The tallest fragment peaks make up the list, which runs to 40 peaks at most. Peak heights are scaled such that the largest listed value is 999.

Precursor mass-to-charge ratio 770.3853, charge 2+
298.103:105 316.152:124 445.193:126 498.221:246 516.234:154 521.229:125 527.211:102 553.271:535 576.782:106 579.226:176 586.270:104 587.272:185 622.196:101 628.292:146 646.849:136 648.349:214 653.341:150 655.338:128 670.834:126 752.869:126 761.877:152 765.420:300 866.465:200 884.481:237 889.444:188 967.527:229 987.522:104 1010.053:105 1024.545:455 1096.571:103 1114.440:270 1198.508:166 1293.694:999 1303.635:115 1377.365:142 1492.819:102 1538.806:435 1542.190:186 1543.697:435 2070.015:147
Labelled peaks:
316.152 → b(3)
445.193 → b(4)
498.221 → b(5)-H2O
516.234 → b(5)
553.271 → y(4)
761.877 → precursor-NH3 2+
765.420 → y(6)
866.465 → y(7)
967.527 → y(8)
1024.545 → y(9)
Proposed sequence: SIDEAGTTIVNTYR, 99%
Mods: none; Elemental formula: C65H106N18O25; Theoretical neutral mass: 1538.7577 Da; Precursor mass error: -1.0 ppm; Backbone bonds with an ion: 7 of 13; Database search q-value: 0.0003; Order not shown by the fragments: S1-D3, I9-V10, N11-R14

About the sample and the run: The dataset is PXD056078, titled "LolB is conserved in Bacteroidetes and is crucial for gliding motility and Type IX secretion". The sample under study is from Flavobacterium johnsoniae. The digest was prepared with trypsin. Measurements were performed with timsTOF Pro as the instrument.